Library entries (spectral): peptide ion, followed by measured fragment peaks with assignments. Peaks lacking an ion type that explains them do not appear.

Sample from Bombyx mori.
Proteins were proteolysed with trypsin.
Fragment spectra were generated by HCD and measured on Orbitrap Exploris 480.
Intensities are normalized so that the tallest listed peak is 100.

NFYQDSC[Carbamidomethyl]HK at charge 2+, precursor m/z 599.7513
MZ 129.102; y 7; id y1-18
MZ 130.086; y 5; id y1-17
MZ 136.076; y 58; id Imm-Y
MZ 147.113; y 8; id y1
MZ 234.124; y 100; id a2
MZ 245.092; y 4; id b2-17
MZ 262.118; y 25; id b2
MZ 266.161; y 7; id y2-18
MZ 284.173; y 17; id y2
MZ 292.130; y 6; id int YQ
MZ 425.182; y 11; id b3
MZ 444.201; y 6; id y3
MZ 469.194; y 6; id y7^2
MZ 531.235; y 17; id y4
MZ 628.246; y 8; id y5-18
MZ 646.261; y 25; id y5
MZ 756.311; y 10; id y6-18
MZ 757.296; y 26; id y6-17
MZ 774.319; y 24; id y6
MZ 919.364; y 6; id y7-18
MZ 937.384; y 51; id y7
P(correct): 99%